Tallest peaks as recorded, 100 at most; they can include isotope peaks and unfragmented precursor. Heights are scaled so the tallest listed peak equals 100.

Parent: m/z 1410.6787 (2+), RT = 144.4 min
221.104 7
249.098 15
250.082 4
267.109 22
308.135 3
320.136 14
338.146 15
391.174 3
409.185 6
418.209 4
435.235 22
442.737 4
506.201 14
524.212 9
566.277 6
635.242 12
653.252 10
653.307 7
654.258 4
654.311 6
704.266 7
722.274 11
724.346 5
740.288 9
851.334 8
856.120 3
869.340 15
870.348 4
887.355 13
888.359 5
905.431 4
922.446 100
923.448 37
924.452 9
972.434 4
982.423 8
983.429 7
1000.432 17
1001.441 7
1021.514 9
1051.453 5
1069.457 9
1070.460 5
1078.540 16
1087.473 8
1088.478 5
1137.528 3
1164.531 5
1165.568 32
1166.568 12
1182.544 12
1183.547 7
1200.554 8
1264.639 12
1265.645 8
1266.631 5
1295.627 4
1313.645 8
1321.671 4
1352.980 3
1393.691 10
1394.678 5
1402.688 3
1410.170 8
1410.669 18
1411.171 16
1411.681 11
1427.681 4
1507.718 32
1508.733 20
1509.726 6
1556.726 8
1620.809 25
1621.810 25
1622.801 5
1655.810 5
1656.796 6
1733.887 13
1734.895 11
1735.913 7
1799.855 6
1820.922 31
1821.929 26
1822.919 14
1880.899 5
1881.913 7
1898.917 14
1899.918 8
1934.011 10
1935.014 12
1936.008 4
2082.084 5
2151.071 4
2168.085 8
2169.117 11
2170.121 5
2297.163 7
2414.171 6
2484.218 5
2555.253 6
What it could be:
* EHAADESFLSLLNEVSGVPTASMPYR (confidence 0.99)
Formula: C123H190N32O42S
Calculated mass: 2819.3436 Da
Precursor mass error: -0.3 ppm
Bonds covered: 21 of 25
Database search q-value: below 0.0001
Precursor neutral mass: 2819.343 Da
Residues whose order the peaks leave open: E1-H2, P19-T20, P24-R26
Identified fragments: 435.235 y3 +PYR | 566.277 y4 +M | 653.307 y5 +S | 724.346 y6 +A | 922.446 y8 +PT | 1021.514 y9 +V | 1078.540 y10 +G | 1165.568 y11 +S | 1264.639 y12 +V | 1393.691 y13 +E | 1507.718 y14 +N | 1620.809 y15 +L | 1733.887 y16 +L | 1820.922 y17 +S | 1934.011 y18 +L | 2297.163 y21 +ESF | 267.109 b2 +EH | 338.146 b3 +A | 409.185 b4 +A | 524.212 b5 +D | 653.252 b6 +E | 740.288 b7 +S | 887.355 b8 +F | 1000.432 b9 +L | 1087.473 b10 +S | 1200.554 b11 +L | 1313.645 b12 +L | 1427.681 b13 +N | 1556.726 b14 +E | 1655.810 b15 +V | 1799.855 b17 +SG | 1898.917 b18 +V | 418.209 y3-NH3 | 905.431 y8-NH3 | 2151.071 y20-NH3 | 249.098 b2-H2O | 320.136 b3-H2O | 391.174 b4-H2O | 506.201 b5-H2O | 635.242 b6-H2O | 722.274 b7-H2O | 869.340 b8-H2O | 982.423 b9-H2O | 1069.457 b10-H2O | 1182.544 b11-H2O | 1295.627 b12-H2O | 1880.899 b18-H2O | 654.258 b6 isotope | 654.311 y5 isotope | 870.348 b8-H2O isotope | 888.359 b8 isotope | 923.448 y8 isotope | 924.452 y8 2nd isotope | 983.429 b9-H2O isotope | 1001.441 b9 isotope | 1070.460 b10-H2O isotope | 1088.478 b10 isotope | 1166.568 y11 isotope | 1183.547 b11-H2O isotope | 1265.645 y12 isotope | 1508.733 y14 isotope | 1509.726 y14 2nd isotope | 1621.810 y15 isotope | 1622.801 y15 2nd isotope | 1734.895 y16 isotope | 1735.913 y16 2nd isotope | 1821.929 y17 isotope | 1822.919 y17 2nd isotope | 1881.913 b18-H2O isotope | 1899.918 b18 isotope | 1935.014 y18 isotope | 1936.008 y18 2nd isotope

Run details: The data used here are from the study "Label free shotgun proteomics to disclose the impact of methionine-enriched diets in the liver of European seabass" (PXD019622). The sample was prepared from Dicentrarchus labrax. The peptides come from proteins digested with trypsin. Instrument for these spectra: Q Exactive.